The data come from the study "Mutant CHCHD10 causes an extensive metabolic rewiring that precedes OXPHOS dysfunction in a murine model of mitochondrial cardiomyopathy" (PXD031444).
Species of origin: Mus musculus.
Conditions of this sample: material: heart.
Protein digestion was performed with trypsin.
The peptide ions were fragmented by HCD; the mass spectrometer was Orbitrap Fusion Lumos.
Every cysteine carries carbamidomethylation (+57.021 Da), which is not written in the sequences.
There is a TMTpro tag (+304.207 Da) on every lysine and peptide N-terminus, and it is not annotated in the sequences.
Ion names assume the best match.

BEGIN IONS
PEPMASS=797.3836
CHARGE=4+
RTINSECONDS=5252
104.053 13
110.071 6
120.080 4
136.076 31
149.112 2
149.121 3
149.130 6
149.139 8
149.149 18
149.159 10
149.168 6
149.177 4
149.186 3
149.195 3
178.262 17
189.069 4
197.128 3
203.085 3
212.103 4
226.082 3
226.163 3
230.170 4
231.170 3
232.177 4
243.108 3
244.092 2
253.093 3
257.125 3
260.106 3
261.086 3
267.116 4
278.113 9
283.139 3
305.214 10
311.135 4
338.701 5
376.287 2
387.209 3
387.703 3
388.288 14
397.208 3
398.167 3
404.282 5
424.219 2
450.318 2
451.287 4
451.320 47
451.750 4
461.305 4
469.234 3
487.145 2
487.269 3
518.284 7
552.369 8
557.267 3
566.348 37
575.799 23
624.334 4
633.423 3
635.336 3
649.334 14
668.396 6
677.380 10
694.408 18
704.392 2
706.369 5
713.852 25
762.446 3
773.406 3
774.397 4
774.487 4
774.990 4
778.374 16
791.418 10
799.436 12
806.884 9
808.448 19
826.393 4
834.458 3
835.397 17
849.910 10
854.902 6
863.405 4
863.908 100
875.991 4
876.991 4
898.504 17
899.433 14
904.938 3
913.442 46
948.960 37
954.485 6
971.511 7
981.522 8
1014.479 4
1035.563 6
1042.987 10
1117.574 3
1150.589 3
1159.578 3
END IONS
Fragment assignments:
y1 451.320
y1^2+ 226.163
y2 566.348
y3 694.408
y4 808.448
y5 971.511
y7 1159.578
b1 404.282
b3 668.396
b4 799.436
b5 898.504
b6 1035.563
b6^2+ 518.284
b7 1150.589
b7^2+ 575.799
b8^2+ 649.334
b9^2+ 713.852
b10^2+ 778.374
b11^2+ 806.884
b12^2+ 835.397
b13^2+ 863.908
b14^2+ 913.442
b15^2+ 948.960
b16^2+ 1014.479
b17^2+ 1042.987
y3-NH3 677.380
y3-H2O^2+ 338.701
y4-NH3 791.418
y5-NH3 954.485
b12-H2O^2+ 826.393
b13-H2O^2+ 854.902
a1 376.287
internal MG 189.069
internal AM 203.085
internal NQ 243.108
internal QD 244.092
internal HD 253.093
internal AMG 260.106
internal YN 278.113
imm. M 104.053
imm. H 110.071
imm. F 120.080
imm. Y 136.076
tag ion 305.214
Best candidate: VTYMVHDFEEGGGVAMGMYNQDK (99%)
Elemental formula: C127[13C]14H214N30[15N]4O43S3
Error: -2.0 ppm
Intensity explained: 70%
Bonds covered: 21 of 22
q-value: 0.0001
Source protein: Isocitrate dehydrogenase [NADP] cytoplasmic (Idh1, O88844)
Protein's organism: Mus musculus
Measured neutral mass: 3185.505 Da
Residues the ladder does not order: T2-Y3